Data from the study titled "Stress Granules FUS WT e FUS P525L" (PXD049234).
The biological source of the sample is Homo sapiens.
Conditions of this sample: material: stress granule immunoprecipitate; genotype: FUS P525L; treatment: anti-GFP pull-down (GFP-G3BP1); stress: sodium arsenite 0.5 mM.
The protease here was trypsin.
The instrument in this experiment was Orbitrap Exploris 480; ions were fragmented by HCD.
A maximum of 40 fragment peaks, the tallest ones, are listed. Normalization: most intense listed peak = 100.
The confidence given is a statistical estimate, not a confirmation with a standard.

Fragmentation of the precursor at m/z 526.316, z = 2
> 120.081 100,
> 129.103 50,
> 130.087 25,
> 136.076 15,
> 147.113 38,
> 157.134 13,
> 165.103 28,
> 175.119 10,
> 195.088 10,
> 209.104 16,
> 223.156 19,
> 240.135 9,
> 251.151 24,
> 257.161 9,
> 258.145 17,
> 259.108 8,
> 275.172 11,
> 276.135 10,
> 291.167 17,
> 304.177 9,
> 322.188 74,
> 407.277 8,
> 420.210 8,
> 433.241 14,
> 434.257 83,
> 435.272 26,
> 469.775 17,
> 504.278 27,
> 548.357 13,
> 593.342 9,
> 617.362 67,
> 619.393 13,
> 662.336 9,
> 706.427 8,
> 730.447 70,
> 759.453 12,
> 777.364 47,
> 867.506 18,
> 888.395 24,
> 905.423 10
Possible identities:
1. LAHLLASAQK, 0.99
Mods: none
Calculated mass: 1050.6186 Da
Matched intensity: 68%
Organism: Homo sapiens
Order not shown by the fragments: none
Explained peaks: 147.113 is y1 | 275.172 is y2 | 433.241 is y4 | 504.278 is y5 | 617.362 is y6 | 730.447 is y7 | 867.506 is y8 | 434.257 is y8 2+ | 469.775 is y9 2+ | 322.188 is b3 | 435.272 is b4 | 548.357 is b5 | 619.393 is b6 | 706.427 is b7 | 129.103 is y1-H2O | 130.087 is y1-NH3 | 257.161 is y2-H2O | 258.145 is y2-NH3 | 304.177 is b3-H2O | 759.453 is b8-H2O | 157.134 is a2 | 407.277 is a4 | 209.104 is internal AH | 223.156 is internal HL-CO | 251.151 is internal HL